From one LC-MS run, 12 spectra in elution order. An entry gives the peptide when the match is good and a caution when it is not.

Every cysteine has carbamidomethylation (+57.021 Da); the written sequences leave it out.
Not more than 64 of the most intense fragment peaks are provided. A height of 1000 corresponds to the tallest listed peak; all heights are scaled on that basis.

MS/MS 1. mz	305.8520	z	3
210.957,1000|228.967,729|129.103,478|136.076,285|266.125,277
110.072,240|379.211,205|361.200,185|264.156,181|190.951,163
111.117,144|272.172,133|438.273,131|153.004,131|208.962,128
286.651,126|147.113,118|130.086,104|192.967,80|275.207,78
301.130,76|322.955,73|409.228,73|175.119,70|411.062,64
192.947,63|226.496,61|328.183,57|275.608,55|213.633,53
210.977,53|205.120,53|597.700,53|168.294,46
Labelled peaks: y1 +K 147.113, y2 +K 275.207, y3 +Y 438.273, b2 +HQ 266.125, b3 +L 379.211, y1-H2O 129.103, y1-NH3 130.086, b3-H2O 361.200, imm. H 110.072, imm. Y 136.076
Best candidate: HQLVYKK, probability 80%

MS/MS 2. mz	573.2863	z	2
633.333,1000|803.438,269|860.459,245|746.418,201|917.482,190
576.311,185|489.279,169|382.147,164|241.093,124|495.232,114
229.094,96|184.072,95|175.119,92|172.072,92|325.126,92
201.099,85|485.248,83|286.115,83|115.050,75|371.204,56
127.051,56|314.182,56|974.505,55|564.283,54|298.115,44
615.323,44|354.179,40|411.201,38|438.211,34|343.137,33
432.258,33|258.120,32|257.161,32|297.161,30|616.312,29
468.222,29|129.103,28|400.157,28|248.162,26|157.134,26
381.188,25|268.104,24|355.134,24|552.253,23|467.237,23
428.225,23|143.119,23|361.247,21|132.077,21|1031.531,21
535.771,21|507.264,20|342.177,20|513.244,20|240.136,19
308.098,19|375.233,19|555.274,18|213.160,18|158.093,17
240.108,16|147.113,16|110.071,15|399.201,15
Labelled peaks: no ion series assigned
Best candidate: no reliable match

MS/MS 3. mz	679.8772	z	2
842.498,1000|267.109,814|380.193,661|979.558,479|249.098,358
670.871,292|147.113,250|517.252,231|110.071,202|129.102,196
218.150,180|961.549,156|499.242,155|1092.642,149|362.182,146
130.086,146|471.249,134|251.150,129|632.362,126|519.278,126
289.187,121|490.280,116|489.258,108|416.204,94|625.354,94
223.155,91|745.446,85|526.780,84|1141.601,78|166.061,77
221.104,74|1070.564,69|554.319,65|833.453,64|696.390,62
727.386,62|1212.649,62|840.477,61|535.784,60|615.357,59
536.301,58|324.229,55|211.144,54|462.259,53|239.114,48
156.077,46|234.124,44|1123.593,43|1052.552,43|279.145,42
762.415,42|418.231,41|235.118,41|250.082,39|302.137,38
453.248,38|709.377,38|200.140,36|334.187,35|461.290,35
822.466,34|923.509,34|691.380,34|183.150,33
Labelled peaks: y1 +K 147.113, y2 +A 218.150, y3 +A 289.187, y4 +E 418.231, y5 +T 519.278, y6 +I 632.362, y7 +I 745.446, y8 +P 842.498, y9 +H 979.558, y9^2 490.280, y10 +I 1092.642, y11^2 +H 615.357, b2 +EH 267.109, b3 +I 380.193, b4 +H 517.252, b6 +PI 727.386, b7 +I 840.477, b9 +TE 1070.564, b9^2 535.784, b10 +A 1141.601, b11 +A 1212.649, y1-H2O 129.102, y1-NH3 130.086, y2-H2O 200.140, y9-H2O 961.549, b2-H2O 249.098, b3-H2O 362.182, b4-H2O 499.242, b6-H2O 709.377, b7-H2O 822.466, b8-H2O 923.509, b8-H2O^2 462.259, b9-H2O 1052.552, b9-H2O^2 526.780, b10-H2O 1123.593, a2 239.114, a4 489.258, parent-H2O^2 670.871, internal PI-CO 183.150, internal PI 211.144, internal HI-CO 223.155, internal HP 235.118, internal HI 251.150, internal TEA 302.137, internal PII 324.229, internal IHPI 461.290, internal PIITE 554.319, internal PIITEA 625.354, imm. H 110.071
Best candidate: EHIHPIITEAAK, probability 99%
Mods: none

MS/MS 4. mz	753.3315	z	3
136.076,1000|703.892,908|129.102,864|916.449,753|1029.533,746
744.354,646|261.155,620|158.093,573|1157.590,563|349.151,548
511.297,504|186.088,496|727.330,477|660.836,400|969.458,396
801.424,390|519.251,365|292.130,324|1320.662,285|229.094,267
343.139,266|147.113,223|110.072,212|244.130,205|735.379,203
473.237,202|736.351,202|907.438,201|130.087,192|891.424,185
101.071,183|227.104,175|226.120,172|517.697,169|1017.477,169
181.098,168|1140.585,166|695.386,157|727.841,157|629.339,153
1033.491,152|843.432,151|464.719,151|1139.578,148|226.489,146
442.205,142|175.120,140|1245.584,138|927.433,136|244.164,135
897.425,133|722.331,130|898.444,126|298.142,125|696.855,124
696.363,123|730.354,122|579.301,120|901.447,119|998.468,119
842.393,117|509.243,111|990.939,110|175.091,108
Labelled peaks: no ion series assigned
Best candidate: unidentified
Several fragments fit a peptide of similar m/z: NAYQLDTARPDNK (2+), giving y1 147.113, b2 186.088, y2 261.155, b3 349.151, y4 473.237, y5 629.339, y7 801.424, y8 916.449, y9 1029.533, y10 1157.590, b11 1245.584, y11 1320.662

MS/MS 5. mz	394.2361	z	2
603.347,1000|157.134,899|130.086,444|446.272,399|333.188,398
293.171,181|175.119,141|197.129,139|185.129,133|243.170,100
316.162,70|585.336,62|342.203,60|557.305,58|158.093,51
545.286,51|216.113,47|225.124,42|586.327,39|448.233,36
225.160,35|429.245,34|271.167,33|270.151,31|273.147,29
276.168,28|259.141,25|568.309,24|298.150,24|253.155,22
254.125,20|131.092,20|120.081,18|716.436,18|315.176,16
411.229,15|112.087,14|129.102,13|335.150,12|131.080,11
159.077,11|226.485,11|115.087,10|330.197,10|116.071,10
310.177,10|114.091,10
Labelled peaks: no ion series assigned
Best candidate: unassigned

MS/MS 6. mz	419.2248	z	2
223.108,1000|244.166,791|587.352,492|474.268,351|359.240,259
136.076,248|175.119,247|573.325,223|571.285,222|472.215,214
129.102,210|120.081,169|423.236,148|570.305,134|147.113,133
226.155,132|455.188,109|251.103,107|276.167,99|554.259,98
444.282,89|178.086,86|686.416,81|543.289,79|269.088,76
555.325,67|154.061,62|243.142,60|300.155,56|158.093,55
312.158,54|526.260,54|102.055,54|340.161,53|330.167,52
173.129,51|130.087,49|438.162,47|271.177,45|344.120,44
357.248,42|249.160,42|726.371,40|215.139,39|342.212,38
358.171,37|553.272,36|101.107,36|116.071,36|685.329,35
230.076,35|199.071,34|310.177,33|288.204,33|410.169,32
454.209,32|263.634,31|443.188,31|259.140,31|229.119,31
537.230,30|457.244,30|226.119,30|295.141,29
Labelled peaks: y1 +R 175.119, y2 +I 288.204, y3 +A 359.240, y4 +D 474.268, y5 +I 587.352, b2 +SY 251.103, y1-NH3 158.093, y2-NH3 271.177, y3-NH3 342.212, y4-NH3 457.244, a2 223.108, internal IDA 300.155, imm. Y 136.076
Best candidate: SYIDAIR, probability 90%
Mods: none

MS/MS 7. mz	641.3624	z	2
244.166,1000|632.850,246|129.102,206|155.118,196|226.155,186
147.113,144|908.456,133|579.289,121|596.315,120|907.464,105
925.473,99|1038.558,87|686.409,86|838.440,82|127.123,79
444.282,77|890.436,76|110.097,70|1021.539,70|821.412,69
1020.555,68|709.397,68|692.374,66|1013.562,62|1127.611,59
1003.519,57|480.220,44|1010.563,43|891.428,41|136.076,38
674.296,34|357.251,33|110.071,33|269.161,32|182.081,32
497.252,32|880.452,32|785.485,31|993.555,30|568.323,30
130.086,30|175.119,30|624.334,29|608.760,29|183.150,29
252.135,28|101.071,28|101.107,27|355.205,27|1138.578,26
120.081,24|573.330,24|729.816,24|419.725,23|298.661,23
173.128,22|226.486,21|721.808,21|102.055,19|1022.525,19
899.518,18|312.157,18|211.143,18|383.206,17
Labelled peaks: no ion series assigned
Best candidate: unassigned

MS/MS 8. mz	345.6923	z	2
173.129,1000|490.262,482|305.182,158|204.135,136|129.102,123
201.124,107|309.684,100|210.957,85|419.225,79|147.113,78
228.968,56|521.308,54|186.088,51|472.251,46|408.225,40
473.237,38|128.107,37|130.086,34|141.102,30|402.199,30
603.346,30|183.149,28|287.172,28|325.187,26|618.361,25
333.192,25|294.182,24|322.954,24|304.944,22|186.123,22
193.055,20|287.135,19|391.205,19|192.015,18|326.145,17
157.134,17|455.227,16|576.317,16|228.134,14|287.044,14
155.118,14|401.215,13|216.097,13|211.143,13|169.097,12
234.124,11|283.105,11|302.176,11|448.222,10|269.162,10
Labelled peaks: no ion series assigned
Best candidate: not identified

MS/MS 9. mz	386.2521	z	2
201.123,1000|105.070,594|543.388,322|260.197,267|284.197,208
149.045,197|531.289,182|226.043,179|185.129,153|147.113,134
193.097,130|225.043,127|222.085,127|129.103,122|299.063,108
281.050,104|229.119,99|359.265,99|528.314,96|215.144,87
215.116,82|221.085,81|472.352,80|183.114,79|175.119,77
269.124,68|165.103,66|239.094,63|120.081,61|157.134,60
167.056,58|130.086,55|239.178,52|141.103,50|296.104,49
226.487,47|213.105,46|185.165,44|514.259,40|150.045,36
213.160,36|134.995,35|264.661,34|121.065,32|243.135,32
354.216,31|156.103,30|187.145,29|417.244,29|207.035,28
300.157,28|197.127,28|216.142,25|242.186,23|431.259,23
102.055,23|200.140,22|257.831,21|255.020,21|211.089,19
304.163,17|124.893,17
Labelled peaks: y1 +K 147.113, y2 +L 260.197, y3 +V 359.265, y4 +L 472.352, y5 +A 543.388, b2 +DL 229.119, b3 +A 300.157, y1-H2O 129.103, y1-NH3 130.086, y2-H2O 242.186, a2 201.123, internal ALV 284.197
Best candidate: DLALVLK, probability 75%

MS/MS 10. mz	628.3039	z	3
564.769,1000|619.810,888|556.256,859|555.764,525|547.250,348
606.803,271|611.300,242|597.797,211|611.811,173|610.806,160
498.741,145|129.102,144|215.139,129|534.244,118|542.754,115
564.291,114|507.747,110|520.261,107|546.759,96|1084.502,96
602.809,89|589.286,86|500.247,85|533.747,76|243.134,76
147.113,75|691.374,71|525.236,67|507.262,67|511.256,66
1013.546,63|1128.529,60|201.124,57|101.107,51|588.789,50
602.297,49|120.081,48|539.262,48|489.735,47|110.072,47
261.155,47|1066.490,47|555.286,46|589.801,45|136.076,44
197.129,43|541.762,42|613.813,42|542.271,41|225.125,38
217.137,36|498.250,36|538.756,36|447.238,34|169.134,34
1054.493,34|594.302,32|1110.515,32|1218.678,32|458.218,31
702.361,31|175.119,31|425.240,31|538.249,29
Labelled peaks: no ion series assigned
Best candidate: not identified

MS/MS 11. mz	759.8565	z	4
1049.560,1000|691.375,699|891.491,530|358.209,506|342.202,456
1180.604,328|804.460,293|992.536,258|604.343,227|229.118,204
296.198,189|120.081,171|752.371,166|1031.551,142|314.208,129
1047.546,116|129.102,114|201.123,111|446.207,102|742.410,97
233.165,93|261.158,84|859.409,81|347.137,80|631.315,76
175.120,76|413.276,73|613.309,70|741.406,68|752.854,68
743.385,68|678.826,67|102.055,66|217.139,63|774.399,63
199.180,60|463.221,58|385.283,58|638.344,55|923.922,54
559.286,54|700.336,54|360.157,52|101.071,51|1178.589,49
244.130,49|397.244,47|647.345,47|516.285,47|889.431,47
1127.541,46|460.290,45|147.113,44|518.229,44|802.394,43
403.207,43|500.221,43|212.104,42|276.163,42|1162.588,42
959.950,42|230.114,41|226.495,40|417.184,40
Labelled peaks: y1 +K 147.113, y8 774.399, y9 +D 889.431, y11 +TH 1127.541, y13^2 +TQ 678.826, y14^2 +F 752.371, y16^2 +DV 859.409, y17^2 +E 923.922, b2 +LF 261.158, b4 +SD 463.221, y1-H2O 129.102, a2 233.165, imm. Q 101.071, imm. E 102.055, imm. F 120.081
Best candidate: LFSDITQEANAEDVFTQTHDGPSGLSEK, probability 90%
Mods: none

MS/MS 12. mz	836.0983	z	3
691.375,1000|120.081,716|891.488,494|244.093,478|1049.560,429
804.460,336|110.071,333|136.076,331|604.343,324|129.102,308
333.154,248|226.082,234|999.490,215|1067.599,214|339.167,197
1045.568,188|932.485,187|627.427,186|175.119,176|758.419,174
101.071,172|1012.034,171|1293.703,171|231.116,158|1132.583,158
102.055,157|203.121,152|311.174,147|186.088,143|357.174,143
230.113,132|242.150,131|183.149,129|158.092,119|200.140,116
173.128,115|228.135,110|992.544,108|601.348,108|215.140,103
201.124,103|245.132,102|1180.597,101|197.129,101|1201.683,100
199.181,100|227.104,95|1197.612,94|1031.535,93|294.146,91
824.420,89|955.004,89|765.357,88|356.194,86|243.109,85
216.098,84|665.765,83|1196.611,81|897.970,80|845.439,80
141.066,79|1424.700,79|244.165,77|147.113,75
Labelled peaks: y1 +R 175.119, y6 604.343, y7 +S 691.375, y8 +I 804.460, y9 +S 891.488, y10 +T 992.544, y11 +G 1049.560, y12 +M[Oxidation] 1196.611, y14 +DL 1424.700, y17^2 +EKL 897.970, b2 +EN 244.093, b3 +L 357.174, b10 1197.612, y1-NH3 158.092, b2-H2O 226.082, b3-H2O 339.167, b10-NH3 1180.597, a1 102.055, a2 216.098, internal SI-CO 173.128, internal LT-H2O 197.129, internal NL-CO 200.140, internal SI 201.124, internal LT 215.140, internal NL 228.135, internal LQ 242.150, internal QN 243.109, internal NLQ 356.194, imm. Q 101.071
Best candidate: ENLQNLEKLDLM[Oxidation]GTSISGSALTR, probability 99%
Mods: oxidation on M12

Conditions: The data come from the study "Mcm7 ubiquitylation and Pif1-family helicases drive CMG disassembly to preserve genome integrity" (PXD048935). Organism(s): Saccharomyces cerevisiae. The study asks which proteins partner with the F-box protein Dia2 of the SCF-Dia2 ubiquitin ligase in budding yeast, and which partners depend on the Dia2 TPR domain. Protein A-tagged Dia2 or Dia2∆TPR was immunoprecipitated from S-phase cell extracts. Controls were TAP tag alone and TAP-tagged Sld5 of the CMG helicase. Recorded for this sample: strain: W303 background; material: cell extract immunoprecipitate; time: mid S-phase; extract: IgG immunoprecipitation, gel lane cut into 40 slices. Enzyme used for proteolysis: trypsin. The experiment used Orbitrap Exploris 480 as its mass spectrometer.